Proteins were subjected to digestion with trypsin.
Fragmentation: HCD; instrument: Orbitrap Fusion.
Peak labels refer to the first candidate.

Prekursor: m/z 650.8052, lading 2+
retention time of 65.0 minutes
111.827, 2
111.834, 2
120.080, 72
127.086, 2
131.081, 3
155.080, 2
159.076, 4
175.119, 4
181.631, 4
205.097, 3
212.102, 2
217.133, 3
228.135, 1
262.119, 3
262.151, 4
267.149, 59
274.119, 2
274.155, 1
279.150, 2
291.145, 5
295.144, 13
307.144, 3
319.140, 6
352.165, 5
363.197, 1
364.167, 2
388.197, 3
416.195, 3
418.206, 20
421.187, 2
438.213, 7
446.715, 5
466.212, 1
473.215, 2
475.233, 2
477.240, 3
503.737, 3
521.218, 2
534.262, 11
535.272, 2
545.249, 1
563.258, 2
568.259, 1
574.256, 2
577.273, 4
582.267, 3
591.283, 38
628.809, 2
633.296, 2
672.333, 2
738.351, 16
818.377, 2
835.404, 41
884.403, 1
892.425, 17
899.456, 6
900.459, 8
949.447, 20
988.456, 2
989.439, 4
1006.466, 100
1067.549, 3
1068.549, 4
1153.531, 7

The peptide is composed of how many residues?
13 amino acid residues.

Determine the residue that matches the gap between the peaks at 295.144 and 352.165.
The distance between the peaks is 57.021, which fits the residue mass of glycine (G), 57.021.

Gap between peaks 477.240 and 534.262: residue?
That is a gap of 57.022, so it matches glycine (G) (residue mass 57.021).

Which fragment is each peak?
y1 +R 175.12, y2 +S 262.15, y3 +T 363.20, y4 +N 477.24, y5 +G 534.26, y6 +G 591.28, y7 +F 738.35, y8 +P 835.40, y8^2 418.21, y9 +G 892.43, y9^2 446.72, y10 +G 949.45, y10^2 475.23, y11 +G 1006.47, y11^2 503.74, y12 +F 1153.53, y12^2 577.27, b2 +FF 295.14, b3 +G 352.17, b5 +GG 466.21, b6 +P 563.26, y6-NH3 574.26, y8-NH3 818.38, y11-H2O 988.46, y11-NH3 989.44, b6-H2O 545.25, a2 267.15, a5 438.21, GP-CO internal 127.09, GP internal 155.08, FG internal 205.10, GGP internal 212.10, FGG internal 262.12, FGGG internal 319.14, PFGGN internal 473.22, imm F 120.08

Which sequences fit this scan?
FFGGGPFGGNTSR
Posterior probability: 0.99

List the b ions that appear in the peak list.
b2, b3, b5 and b6.

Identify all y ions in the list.
y1, y2, y3, y4, y5, y6, y7, y8, y9, y10, y11 and y12.

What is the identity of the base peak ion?
That peak, m/z 1006.466, is y11: the last 11 residues (GGGPFGGNTSR), charge 1+.